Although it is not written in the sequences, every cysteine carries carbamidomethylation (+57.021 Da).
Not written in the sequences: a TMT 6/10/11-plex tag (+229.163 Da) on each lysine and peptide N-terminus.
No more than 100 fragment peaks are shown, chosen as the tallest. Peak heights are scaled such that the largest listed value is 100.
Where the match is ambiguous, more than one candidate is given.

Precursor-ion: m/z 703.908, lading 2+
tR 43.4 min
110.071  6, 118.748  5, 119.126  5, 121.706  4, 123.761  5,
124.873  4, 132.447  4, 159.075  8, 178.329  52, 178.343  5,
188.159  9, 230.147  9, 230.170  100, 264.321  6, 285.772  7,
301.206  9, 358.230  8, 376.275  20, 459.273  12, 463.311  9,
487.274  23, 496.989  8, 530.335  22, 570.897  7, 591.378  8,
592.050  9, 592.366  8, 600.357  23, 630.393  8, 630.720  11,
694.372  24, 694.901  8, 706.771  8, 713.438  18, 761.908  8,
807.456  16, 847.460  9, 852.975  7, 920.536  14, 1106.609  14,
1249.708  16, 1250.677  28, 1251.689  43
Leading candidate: AGELIGTCK, probability 99%
Formula: C55[13C]8H109N13[15N]2O18S; Protein: Denticleless protein homolog (DTL, Q9NZJ0); Species: Homo sapiens; Measured neutral mass: 1405.801 Da; Residues the ladder does not order: G6-C8
Ion assignments: 376.275 -> y1 +K; 694.372 -> y4 +GTC; 807.456 -> y5 +I; 920.536 -> y6 +L; 1106.609 -> y8 +GE; 301.206 -> b1 +A; 358.230 -> b2 +G; 487.274 -> b3 +E; 600.357 -> b4 +L; 713.438 -> b5 +I; 459.273 -> a3; 694.901 -> p-H2O^2; 230.170 -> tag ion

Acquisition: The specimen is from Homo sapiens. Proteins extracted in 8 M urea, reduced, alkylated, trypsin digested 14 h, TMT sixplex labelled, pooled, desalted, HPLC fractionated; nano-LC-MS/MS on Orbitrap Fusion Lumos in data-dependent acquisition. Proteins were digested with trypsin. Instrument: Orbitrap Fusion Lumos, HCD.